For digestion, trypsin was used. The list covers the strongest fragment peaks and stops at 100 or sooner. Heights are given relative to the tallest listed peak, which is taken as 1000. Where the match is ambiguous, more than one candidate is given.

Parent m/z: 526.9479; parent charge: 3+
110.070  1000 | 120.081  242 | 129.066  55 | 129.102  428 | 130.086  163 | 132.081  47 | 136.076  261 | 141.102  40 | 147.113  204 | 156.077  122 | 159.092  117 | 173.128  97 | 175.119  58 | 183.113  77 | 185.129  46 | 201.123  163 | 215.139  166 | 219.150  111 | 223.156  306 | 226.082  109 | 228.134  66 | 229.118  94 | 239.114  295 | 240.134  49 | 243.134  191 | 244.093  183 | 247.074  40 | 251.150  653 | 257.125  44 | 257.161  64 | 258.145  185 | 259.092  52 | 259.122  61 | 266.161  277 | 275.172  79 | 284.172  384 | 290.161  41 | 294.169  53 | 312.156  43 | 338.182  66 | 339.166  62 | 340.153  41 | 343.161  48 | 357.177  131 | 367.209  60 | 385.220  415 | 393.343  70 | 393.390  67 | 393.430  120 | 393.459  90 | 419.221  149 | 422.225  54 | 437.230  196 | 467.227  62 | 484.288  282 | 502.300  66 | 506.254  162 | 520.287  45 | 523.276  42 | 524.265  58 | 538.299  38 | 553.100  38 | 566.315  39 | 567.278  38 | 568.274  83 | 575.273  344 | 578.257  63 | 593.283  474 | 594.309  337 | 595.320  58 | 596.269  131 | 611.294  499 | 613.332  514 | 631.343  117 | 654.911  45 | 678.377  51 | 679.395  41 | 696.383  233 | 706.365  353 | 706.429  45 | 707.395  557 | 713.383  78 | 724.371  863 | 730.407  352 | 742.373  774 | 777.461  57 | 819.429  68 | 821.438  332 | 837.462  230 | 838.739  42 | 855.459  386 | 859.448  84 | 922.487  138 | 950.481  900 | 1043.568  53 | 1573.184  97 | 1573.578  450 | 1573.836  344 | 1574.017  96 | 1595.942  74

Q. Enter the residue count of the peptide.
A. The peptide has 13 residues.

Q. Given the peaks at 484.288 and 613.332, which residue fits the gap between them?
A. Peak-to-peak difference 129.044; matches glutamate (E), residue mass 129.043.

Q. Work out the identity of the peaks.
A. 110.070 -> Imm-H; 724.371 -> b6; 742.373 -> y6; 251.150 -> b2; 613.332 -> y5; 611.294 -> b5; 593.283 -> b5-H2O; 129.102 -> y1-H2O; 385.220 -> y3; 855.459 -> y7; 284.172 -> y2; 706.365 -> b6-H2O; 223.156 -> a2; 239.114 -> TH internal; 484.288 -> y4; 266.161 -> y2-H2O; 696.383 -> a6; 837.462 -> b7; 147.113 -> y1; 437.230 -> b3; 243.134 -> LE internal; 215.139 -> LE-CO internal; 201.123 -> SL internal; 130.086 -> y1-NH3; 506.254 -> b4-H2O; 419.221 -> b3-H2O; 159.092 -> Imm-W; 173.128 -> SL-CO internal; 229.118 -> EV internal; 183.113 -> SL-H2O internal; 338.182 -> VTH internal; 467.227 -> EVTH internal; 367.209 -> y3-H2O; 595.320 -> y5-H2O; 524.265 -> b4; 259.092 -> EE internal

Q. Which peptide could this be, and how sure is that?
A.
1) HLWSSLLEEVTHK [very strong, 99%]
Likely co-fragmented peptide: RHQTALNELALEVENLQK/4 at m/z 527.29, with 275.172 -> y2; 294.169 -> b2; 422.225 -> b3; 502.300 -> y4; 523.276 -> b4; 594.309 -> b5; 631.343 -> y5; 707.395 -> b6; 730.407 -> y6; 821.438 -> b7; 859.448 -> y7; 950.481 -> b8; 1043.568 -> y9